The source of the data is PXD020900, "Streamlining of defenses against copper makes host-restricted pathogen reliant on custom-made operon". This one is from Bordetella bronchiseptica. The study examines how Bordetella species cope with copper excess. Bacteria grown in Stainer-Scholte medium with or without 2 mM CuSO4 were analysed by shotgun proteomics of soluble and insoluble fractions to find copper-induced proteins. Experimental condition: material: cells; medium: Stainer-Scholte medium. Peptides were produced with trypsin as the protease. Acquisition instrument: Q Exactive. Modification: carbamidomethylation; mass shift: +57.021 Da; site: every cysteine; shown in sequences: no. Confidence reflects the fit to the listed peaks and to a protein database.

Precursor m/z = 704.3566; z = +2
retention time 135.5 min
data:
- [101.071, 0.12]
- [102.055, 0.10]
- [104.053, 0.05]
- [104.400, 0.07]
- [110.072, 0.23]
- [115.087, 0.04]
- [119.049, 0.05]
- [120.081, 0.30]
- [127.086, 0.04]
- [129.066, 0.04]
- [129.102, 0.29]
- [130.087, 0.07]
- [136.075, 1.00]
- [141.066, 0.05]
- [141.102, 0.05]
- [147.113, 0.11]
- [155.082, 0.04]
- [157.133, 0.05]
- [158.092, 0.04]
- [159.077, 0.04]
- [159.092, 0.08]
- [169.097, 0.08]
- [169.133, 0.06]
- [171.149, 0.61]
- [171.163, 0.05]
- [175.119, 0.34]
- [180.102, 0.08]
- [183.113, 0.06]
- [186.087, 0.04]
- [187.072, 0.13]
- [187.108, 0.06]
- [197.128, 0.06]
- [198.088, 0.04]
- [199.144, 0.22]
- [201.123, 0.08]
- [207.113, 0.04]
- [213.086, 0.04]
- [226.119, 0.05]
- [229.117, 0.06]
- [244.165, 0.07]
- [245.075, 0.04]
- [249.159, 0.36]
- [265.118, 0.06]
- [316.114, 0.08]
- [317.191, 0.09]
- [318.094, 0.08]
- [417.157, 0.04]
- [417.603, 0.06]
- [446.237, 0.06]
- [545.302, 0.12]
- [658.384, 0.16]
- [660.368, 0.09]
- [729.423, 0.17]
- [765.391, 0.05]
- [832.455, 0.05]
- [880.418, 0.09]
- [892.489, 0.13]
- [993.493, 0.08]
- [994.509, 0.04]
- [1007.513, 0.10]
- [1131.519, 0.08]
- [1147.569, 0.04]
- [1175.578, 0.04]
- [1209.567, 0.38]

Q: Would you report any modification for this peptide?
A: No, none to report.

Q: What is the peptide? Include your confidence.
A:
1. VVSDDYAIVEAAR | 0.99

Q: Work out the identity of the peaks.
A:
102.055	E immonium
136.075	Y immonium
158.092	y1-NH3
169.097	internal-VS-H2O
171.149	a2
175.119	y1
187.108	internal-VS
199.144	b2
201.123	internal-VE-CO
229.117	internal-VE
317.191	y3
318.094	internal-SDD
417.157	internal-VSDD
446.237	y4
545.302	y5
658.384	y6
729.423	y7
892.489	y8
1007.513	y9
1209.567	y11

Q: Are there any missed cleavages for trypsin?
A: No missed sites.